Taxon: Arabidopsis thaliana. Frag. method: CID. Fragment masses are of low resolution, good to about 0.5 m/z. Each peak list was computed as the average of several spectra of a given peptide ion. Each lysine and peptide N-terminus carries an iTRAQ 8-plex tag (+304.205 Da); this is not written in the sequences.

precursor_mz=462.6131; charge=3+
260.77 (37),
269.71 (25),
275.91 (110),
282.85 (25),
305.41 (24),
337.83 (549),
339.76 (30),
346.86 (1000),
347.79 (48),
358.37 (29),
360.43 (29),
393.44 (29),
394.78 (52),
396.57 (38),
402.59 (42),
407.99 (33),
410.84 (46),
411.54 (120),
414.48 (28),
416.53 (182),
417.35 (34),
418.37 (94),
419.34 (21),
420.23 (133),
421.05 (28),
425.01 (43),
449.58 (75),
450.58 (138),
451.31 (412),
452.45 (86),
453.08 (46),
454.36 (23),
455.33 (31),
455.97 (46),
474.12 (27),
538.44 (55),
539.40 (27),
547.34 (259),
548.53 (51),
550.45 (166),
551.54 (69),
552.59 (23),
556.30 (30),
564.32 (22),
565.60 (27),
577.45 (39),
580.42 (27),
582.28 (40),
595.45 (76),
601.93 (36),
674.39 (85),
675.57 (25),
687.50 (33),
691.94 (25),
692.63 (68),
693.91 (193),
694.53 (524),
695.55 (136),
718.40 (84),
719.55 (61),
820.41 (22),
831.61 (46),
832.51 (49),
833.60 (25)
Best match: IEFPGSK
Conf.: near certain
Formula: C50[13C]14H104N14[15N]2O17
Monoisotopic mass: 1384.8176 Da
Share of listed intensity explained: 59%
Bond coverage: 6 of 6
Source protein: Plasma membrane-associated cation-binding protein 1 (PCAP1, Q96262)
Residues: 95-101
Protein's organism: Arabidopsis thaliana
Residues whose order the peaks leave open: none
Assignments:
mz,ion
337.83,y4-H2O++
346.86,y4++
411.54,y5-H2O++
418.37,b1
419.34,b1 iso1
420.23,y5++
451.31,y1
452.45,y1 iso1
538.44,y2
547.34,b2
548.53,b2 iso1
595.45,y3
692.63,y4
694.53,b3
695.55,b3 iso1